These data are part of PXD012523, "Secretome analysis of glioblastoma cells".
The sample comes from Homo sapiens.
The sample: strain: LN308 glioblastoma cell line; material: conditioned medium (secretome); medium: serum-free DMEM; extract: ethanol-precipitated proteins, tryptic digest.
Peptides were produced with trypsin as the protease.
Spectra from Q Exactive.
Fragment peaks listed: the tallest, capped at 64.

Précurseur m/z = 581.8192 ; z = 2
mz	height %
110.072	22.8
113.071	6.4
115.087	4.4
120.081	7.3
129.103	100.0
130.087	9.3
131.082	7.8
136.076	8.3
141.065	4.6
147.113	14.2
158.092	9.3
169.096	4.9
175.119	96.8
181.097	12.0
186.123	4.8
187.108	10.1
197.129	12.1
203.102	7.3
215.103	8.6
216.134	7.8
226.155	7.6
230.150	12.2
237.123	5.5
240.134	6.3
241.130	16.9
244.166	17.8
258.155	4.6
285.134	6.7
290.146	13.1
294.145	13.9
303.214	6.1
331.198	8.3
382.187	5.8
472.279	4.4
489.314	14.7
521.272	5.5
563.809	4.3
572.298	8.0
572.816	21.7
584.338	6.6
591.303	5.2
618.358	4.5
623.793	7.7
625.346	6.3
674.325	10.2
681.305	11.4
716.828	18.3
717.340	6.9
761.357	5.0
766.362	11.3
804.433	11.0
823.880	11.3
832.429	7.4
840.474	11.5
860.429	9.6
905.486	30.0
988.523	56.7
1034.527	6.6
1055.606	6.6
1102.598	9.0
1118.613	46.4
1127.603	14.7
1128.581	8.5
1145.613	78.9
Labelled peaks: 175.119 = y1 +R, 303.214 = y2 +K, 489.314 = y4 +SV, 618.358 = y5 +E, 804.433 = y6 +W, 905.486 = y7 +T, 258.155 = b2 +TR, 674.325 = b5 +TWE, 761.357 = b6 +S, 860.429 = b7 +V, 988.523 = b8 +K, 158.092 = y1-17, 241.130 = b2-17, 832.429 = a7, 572.816 = prec-18^2
Ranking:
  TRTWESVKR: very strong, 99%
Modified residues: none
Formula: C50H83N17O15
Calculated monoisotopic mass: 1161.6255 Da
Precursor mass error: -1.4 ppm
Intensity explained: 32%
Cleavages seen: 7 of 8
Protein: ADP-sugar pyrophosphatase (NUDT5, Q9UKK9)
Species: Homo sapiens
Precursor neutral mass: 1161.624 Da
Residues the ladder does not order: T1-R2